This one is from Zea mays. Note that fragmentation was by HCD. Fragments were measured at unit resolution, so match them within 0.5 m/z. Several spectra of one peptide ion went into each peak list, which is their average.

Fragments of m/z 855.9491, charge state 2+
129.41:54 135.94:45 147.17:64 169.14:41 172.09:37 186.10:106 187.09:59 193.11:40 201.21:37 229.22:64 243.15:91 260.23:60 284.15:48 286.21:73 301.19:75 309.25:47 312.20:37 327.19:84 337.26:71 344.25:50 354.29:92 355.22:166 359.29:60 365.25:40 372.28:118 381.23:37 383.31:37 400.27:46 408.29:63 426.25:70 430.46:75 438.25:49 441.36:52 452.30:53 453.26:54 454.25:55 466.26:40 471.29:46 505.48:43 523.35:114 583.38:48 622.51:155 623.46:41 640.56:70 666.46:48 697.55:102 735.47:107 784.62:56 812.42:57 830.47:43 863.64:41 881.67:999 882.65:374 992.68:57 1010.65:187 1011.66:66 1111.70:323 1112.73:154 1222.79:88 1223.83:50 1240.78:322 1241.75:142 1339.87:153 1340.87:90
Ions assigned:
147.17 y1
260.23 y2
359.29 y3
430.46 y4
640.56 y6
697.55 y7
784.62 y8
881.67 y9
441.36 y9^2
1010.65 y10
1111.70 y11
1240.78 y12
1339.87 y13
186.10 b2
243.15 b3
372.28 b4
471.29 b5
830.47 b8
622.51 y6-H2O
863.64 y9-H2O
992.68 y10-H2O
1222.79 y12-H2O
169.14 b2-NH3
354.29 b4-H2O
355.22 b4-NH3
453.26 b5-H2O
454.25 b5-NH3
583.38 b6-NH3
812.42 b8-H2O
344.25 a4
882.65 y9 iso1
1011.66 y10 iso1
1112.73 y11 iso1
1241.75 y12 iso1
1340.87 y13 iso1
Rank 1: ANGEVETEPSGPLAVLK (0.99)
PTMs: none | Calculated monoisotopic mass: 1709.8836 Da | Bond coverage: 14 of 16